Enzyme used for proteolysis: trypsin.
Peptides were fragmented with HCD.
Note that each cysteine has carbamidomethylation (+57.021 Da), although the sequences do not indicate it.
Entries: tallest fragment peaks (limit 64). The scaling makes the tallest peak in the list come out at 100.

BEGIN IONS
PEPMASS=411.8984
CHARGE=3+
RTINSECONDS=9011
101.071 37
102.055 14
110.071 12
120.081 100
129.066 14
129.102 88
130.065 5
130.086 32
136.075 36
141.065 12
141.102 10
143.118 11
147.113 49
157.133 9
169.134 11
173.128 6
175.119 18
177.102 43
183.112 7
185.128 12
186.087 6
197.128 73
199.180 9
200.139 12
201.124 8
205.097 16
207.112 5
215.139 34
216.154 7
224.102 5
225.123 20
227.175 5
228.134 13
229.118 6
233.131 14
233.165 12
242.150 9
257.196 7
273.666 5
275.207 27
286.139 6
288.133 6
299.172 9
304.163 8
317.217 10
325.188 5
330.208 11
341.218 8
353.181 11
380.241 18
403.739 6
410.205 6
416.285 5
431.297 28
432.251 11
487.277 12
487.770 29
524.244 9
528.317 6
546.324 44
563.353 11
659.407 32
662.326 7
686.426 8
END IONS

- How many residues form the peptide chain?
  Residue count: 11.

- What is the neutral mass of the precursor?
  1232.673 Da, obtained as 3 × (m/z − 1.00728).

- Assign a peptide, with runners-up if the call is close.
  ELQGFLDGVKK, very high, 99%

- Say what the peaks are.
  101.071,imm(Q)
102.055,a1
120.081,imm(F)
129.102,y1-H2O
130.086,y1-NH3
147.113,y1
177.102,internal-GF-CO
186.087,internal-QG
201.124,internal-LD-CO
205.097,internal-GF
215.139,a2
216.154,y4++
225.123,b2-H2O
229.118,internal-LD
242.150,internal-LQ
257.196,y2-H2O
273.666,y5++
275.207,y2
286.139,internal-LDG
299.172,internal-LQG
330.208,y6++
353.181,b3-H2O
403.739,y7++
410.205,b4-H2O
431.297,y4
432.251,y8++
487.277,y9-H2O++
487.770,y9-NH3++
528.317,y5-H2O
546.324,y5
659.407,y6

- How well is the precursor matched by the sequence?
  We calculate m/z 411.8994, so the error is -2.5 ppm.

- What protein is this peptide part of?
  Negative elongation factor B (NELFB, Q8WX92), residues 282 to 292.

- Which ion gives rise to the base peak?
  At m/z 120.081 the ion is imm(F), which denotes the immonium ion of phenylalanine.

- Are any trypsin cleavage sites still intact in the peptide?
  Yes, 1; the enzyme did not cut after K10.